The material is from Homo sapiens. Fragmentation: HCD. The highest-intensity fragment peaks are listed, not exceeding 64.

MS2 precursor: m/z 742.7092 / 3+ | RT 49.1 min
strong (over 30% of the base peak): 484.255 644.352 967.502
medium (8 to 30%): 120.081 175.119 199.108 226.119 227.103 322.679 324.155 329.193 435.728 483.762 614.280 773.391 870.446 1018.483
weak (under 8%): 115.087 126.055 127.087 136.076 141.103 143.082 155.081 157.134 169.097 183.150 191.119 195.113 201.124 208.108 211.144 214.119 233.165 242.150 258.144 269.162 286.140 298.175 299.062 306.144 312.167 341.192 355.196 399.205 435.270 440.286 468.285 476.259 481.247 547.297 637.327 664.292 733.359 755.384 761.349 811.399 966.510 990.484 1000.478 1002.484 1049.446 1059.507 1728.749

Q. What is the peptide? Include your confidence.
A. {"SGLPLSGGSDFLQPPQ[+0.9840]PAFPGR": "99%"}

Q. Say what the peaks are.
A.
m/z 120.08: imm(F)
m/z 127.09: int PG-CO
m/z 141.10: int PA-CO
m/z 155.08: int PG
m/z 169.10: int PA
m/z 175.12: y1
m/z 183.15: int LP-CO
m/z 195.11: int PP
m/z 199.11: int PQ[+0.9840]-CO
m/z 201.12: int LS
m/z 211.14: int LP
m/z 226.12: int QP
m/z 227.10: int PQ[+0.9840]
m/z 242.15: int LQ
m/z 258.14: b3
m/z 298.18: int PLS
m/z 312.17: y3-NH3
m/z 322.68: y6 2+
m/z 324.16: int PPQ[+0.9840]
m/z 329.19: y3
m/z 355.20: b4
m/z 435.73: y8 2+
m/z 440.29: a5
m/z 468.29: b5
m/z 476.26: y4
m/z 484.26: y9 2+
m/z 547.30: y5
m/z 644.35: y6
m/z 773.39: y7
m/z 870.45: y8
m/z 967.50: y9
m/z 990.48: a11
m/z 1000.48: b11-H2O
m/z 1018.48: b11

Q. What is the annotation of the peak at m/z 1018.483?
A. m/z 1018.483 is assigned as b11, that is, the first 11 residues (SGLPLSGGSDF), charge 1+.

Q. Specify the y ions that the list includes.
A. y1, y3, y4, y5, y6, y7, y8 and y9.